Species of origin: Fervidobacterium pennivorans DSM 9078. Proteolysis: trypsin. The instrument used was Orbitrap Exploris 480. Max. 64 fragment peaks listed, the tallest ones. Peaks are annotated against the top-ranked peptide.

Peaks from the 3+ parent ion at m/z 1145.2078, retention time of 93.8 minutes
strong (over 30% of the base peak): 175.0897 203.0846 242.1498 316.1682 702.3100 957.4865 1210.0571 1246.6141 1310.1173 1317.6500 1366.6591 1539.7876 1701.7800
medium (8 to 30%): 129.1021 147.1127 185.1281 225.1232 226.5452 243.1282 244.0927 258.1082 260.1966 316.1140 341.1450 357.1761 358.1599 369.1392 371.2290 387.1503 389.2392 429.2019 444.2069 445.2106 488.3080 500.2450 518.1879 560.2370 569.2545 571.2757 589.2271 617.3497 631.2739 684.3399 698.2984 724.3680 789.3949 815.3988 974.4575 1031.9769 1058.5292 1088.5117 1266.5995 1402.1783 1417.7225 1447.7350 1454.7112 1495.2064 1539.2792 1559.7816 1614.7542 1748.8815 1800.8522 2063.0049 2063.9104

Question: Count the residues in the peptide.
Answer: Peptide length = 32 residues.

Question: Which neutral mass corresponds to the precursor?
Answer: First m/z − 1.00728, then × 3: 3432.602 Da.

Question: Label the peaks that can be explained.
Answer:
y1-H2O: 129.1021
y1: 147.1127
a2: 175.0897
internal AI: 185.1281
b2: 203.0846
internal NE: 244.0927
internal DAA: 258.1082
y2: 260.1966
internal EDA: 316.1140
b3: 316.1682
internal PAGD: 341.1450
internal INE: 357.1761
internal IED: 358.1599
y3-H2O: 371.2290
internal EDAA: 387.1503
y3: 389.2392
internal SINE: 444.2069
b4: 445.2106
y4: 488.3080
b5: 560.2370
internal PAGDEV: 569.2545
y5: 617.3497
b6: 631.2739
b7: 702.3100
y7: 789.3949
b8: 815.3988
y9: 957.4865
y18++: 974.4575
y19++: 1031.9769
y10: 1058.5292
y20++: 1088.5117
y22++: 1210.0571
y12: 1246.6141
y23++: 1266.5995
y24++: 1310.1173
y13: 1317.6500
y25++: 1366.6591
y26++: 1402.1783
y14: 1454.7112
y28++: 1495.2064
y15: 1614.7542
y16: 1701.7800
y17: 1800.8522

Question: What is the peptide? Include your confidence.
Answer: MAIEDAALSINEIDFVSC(+57.02)HATSTPAGDEVELK (confidence 99%)

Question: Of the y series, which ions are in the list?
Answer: y1, y2, y3, y4, y5, y7, y9, y10, y12, y13, y14, y15, y16, y17, y18, y19, y20, y22, y23, y24, y25, y26 and y28.

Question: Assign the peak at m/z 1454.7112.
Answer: The peak at m/z 1454.7112 belongs to y14, i.e. the last 14 residues (HATSTPAGDEVELK), charge 1+.

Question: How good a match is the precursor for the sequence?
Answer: The mass error is -1.4 ppm, as the calculated m/z is 1145.2094.